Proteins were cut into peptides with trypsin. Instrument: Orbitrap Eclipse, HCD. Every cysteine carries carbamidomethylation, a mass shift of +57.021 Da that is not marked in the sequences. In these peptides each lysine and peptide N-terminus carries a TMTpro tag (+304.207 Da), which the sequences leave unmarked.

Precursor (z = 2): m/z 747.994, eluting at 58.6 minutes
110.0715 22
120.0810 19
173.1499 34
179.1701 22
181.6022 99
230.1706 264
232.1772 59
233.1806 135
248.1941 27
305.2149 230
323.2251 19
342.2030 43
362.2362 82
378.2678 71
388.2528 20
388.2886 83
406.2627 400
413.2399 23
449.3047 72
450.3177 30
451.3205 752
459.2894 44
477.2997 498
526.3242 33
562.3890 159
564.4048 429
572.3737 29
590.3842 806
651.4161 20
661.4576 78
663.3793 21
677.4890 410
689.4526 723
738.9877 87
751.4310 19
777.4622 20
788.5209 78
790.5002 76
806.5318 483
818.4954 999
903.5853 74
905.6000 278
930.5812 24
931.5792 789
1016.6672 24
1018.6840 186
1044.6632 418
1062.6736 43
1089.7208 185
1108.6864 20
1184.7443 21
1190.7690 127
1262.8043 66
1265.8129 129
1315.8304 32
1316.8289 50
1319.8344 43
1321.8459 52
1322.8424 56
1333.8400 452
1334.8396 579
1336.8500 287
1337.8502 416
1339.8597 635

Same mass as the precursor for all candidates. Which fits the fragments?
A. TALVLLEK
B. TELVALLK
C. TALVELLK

Option: C; peptide: TALVELLK. Matching b and y ions: 10 for A, 8 for B and 14 for C.

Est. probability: 99%
Annotated peaks:
mz,ion
305.21,tag ion
342.20,internal LVE
378.27,a1
406.26,b1
413.24,internal ALVE
449.30,a2
451.32,y1
459.29,b2-H2O
477.30,b2
562.39,a3
564.40,y2
572.37,b3-H2O
590.38,b3
661.46,a4
677.49,y3
689.45,b4
738.99,prec-H2O^2+
788.52,y4-H2O
790.50,a5
806.53,y4
818.50,b5
903.59,a6
905.60,y5
931.58,b6
1016.67,a7
1018.68,y6
1044.66,b7
1089.72,y7